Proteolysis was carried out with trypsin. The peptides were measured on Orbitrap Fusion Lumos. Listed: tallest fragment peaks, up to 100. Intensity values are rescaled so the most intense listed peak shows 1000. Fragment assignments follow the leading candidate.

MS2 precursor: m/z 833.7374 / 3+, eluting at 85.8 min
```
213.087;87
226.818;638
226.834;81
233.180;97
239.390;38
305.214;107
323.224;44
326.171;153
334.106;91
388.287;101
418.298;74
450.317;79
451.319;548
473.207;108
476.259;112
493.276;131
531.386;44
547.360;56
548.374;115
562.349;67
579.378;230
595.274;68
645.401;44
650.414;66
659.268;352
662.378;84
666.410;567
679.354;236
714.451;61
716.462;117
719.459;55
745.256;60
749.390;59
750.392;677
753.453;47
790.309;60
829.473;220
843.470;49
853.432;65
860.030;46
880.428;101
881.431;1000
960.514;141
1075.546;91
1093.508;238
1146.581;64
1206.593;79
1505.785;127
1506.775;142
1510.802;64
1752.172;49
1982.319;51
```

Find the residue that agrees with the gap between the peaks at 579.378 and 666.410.
Gap 87.032: serine (S), residue mass 87.032.

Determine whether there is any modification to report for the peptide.
Yep: a TMTpro tag on the N-terminus, oxidation on M9 and a TMTpro tag on K16.

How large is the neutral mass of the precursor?
2498.190 Da, where the mass equals 3 times (m/z − 1.00728).

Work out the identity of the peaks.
[(213.087, "PD internal"), (305.214, "whole tag"), (326.171, "PDL internal"), (334.106, "M[+15.9949]AD internal"), (451.319, "y1"), (473.207, "PDLM[+15.9949] internal"), (493.276, "b2"), (562.349, "y2-NH3"), (579.378, "y2"), (659.268, "PDLM[+15.9949]AD internal"), (666.410, "y3"), (679.354, "b3"), (750.392, "b4"), (829.473, "y4"), (853.432, "a5"), (881.431, "b5"), (960.514, "y5"), (1075.546, "y6"), (1093.508, "b7"), (1146.581, "y7"), (1206.593, "b8")]

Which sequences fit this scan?
- [+304.2071]-GMWAMPDLM[+15.9949]ADMYSQK[+304.2071]: firm

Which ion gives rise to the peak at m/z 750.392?
m/z 750.392 is identified as b4, representing the first 4 residues (GMWA), charge 1+.

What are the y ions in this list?
y1, y2, y3, y4, y5, y6 and y7.